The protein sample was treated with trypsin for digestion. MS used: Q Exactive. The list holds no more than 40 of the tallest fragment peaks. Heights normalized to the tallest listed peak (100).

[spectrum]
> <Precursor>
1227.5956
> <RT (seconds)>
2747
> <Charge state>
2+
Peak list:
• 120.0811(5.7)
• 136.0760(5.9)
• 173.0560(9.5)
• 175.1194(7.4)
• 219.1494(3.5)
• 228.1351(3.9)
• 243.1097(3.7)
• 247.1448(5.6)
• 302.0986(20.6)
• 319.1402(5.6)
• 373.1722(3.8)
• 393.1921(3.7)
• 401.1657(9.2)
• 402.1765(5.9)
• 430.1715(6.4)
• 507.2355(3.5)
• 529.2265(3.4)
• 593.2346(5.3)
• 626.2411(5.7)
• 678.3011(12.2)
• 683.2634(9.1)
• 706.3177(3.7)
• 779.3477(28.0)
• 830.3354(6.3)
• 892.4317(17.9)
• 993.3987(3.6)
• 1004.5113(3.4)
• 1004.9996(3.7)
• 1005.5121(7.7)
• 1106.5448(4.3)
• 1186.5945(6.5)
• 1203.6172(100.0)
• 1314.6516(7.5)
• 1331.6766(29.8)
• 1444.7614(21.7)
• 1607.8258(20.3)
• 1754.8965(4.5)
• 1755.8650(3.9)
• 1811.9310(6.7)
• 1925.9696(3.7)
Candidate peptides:
- GDEVQNGFYLQPTLITGNNSMR - 99%
Mods: none
Molecular formula: C105H164N30O36S
Backbone bonds with an ion: 16 of 21
Measured neutral mass: 2453.177 Da
Residues whose order the peaks leave open: G1-D2, N6-G7, P12-T13, G17-N18, S20-M21
Ions assigned: 175.1194 is y1, 393.1921 is y3, 507.2355 is y4, 678.3011 is y6, 779.3477 is y7, 892.4317 is y8, 1005.5121 is y9, 1203.6172 is y11, 1331.6766 is y12, 1444.7614 is y13, 1607.8258 is y14, 1754.8965 is y15, 1925.9696 is y17, 173.0560 is b2, 302.0986 is b3, 401.1657 is b4, 529.2265 is b5, 1186.5945 is y11-NH3, 1314.6516 is y12-NH3, 626.2411 is b6-NH3, 683.2634 is b7-NH3, 830.3354 is b8-NH3, 993.3987 is b9-NH3, 373.1722 is a4, 228.1351 is internal-VQ, 243.1097 is internal-QN, 319.1402 is internal-NGF, 120.0811 is immonium F, 136.0760 is immonium Y